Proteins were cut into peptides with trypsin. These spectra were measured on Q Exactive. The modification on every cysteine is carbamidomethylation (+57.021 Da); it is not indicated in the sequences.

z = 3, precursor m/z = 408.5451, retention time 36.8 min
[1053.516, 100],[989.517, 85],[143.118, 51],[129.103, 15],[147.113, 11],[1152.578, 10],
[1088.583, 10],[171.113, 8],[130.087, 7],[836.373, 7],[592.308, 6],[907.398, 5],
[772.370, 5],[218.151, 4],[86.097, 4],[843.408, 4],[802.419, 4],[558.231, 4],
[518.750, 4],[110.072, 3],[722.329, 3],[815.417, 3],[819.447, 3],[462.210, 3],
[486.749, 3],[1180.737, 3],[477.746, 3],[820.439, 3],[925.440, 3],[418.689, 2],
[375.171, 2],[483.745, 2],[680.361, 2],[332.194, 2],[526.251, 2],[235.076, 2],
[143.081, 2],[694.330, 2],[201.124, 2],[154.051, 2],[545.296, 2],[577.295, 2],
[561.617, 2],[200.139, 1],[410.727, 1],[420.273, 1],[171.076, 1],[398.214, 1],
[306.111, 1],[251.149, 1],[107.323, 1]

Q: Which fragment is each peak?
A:
129.103 y1-H2O
130.087 y1-NH3
143.118 a2
147.113 y1
171.113 b2
200.139 y2-H2O
201.124 y2-NH3
218.151 y2
235.076 int SM[Oxidation]
306.111 int SM[Oxidation]A
332.194 y3
462.210 int SM[Oxidation]AR
483.745 y8^2
518.750 y9-NH3^2
592.308 y5
802.419 y7-NH3
819.447 y7
989.517 y9-CH4SO
1053.516 y9
1088.583 y10-CH4SO
1152.578 y10

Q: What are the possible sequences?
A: AVSM[Oxidation]ARPYNAK
Certainty: 99%
Alternatives: n/a

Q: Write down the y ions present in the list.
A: y1, y2, y3, y5, y7, y8, y9 and y10.

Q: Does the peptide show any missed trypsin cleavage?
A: No missed cleavages.

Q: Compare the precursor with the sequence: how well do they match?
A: The theoretical value, m/z 408.5449, yields a relative error of +0.5 ppm.